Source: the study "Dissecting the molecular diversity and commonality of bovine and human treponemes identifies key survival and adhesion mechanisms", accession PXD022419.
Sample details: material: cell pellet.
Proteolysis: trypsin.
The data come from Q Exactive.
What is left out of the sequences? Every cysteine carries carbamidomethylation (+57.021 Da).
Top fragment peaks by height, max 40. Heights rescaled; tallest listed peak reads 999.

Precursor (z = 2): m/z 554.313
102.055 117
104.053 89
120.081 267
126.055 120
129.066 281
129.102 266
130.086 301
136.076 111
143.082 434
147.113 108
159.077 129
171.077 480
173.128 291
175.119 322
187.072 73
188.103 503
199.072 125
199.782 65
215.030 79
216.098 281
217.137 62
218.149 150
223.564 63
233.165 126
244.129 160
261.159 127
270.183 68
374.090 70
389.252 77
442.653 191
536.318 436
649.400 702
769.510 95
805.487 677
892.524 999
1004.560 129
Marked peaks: 120.081 = imm. F, 175.119 = y1+, 188.103 = a2+, 199.072 = b2-NH3+, 216.098 = b2+, 233.165 = internal-LF-CO, 244.129 = internal-SGV, 261.159 = internal-LF, 270.183 = internal-GVL, 389.252 = y3+, 536.318 = y4+, 649.400 = y5+, 805.487 = y7+, 892.524 = y8+
Interpretation: NTSGVLFLTR
Conf.: high
Next best: none
Calculated monoisotopic mass: 1106.6084 Da
Explained intensity: 57%
Bond coverage: 6 of 9
Protein match: Ion-translocating oxidoreductase complex subunit C (rnfC, A0AA87NSQ2)
Location: 354-363
Order taken from the database: N1-T2, G4-V5, L8-T9